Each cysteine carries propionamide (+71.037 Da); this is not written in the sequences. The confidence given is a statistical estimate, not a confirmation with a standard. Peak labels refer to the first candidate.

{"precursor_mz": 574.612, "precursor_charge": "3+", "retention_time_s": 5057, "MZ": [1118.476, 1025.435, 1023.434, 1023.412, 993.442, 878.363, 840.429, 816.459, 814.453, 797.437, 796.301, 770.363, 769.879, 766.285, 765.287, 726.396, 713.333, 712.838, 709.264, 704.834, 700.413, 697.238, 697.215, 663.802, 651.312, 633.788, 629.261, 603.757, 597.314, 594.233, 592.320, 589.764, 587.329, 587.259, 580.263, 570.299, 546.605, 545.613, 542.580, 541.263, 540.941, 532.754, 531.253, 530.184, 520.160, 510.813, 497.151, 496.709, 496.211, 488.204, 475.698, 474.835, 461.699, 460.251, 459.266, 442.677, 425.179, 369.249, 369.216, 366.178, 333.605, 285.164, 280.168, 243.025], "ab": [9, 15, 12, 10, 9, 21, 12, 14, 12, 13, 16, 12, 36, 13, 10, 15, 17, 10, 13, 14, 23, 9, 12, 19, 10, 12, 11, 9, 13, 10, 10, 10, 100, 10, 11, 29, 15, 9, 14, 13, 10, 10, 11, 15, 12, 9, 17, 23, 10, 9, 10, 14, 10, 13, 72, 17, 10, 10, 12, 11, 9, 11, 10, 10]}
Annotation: {"459.27": "y4", "587.33": "y5", "700.41": "y6", "814.45": "y7", "712.84": "y12²⁺", "570.30": "y5-NH3", "797.44": "y7-NH3", "280.17": "b3-H2O", "1118.48": "b10-NH3", "713.33": "y12²⁺+i"}
Rank 1: SPLVMDVLNIQGVQR with an iron(III) ion in place of three protons (+52.911 Da); the site is not settled
Assignment confidence: 40%
Measured neutral mass: 1720.814 Da

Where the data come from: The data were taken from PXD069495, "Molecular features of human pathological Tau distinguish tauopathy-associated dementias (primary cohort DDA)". organism=Homo sapiens. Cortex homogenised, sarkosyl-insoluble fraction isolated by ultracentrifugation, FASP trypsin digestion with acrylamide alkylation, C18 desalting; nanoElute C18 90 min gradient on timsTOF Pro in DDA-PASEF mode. Experimental condition: material: cerebral cortex; clinical group: Alzheimer disease; extract: sarkosyl-insoluble fraction. The protease used was trypsin. Instrument used: timsTOF Pro.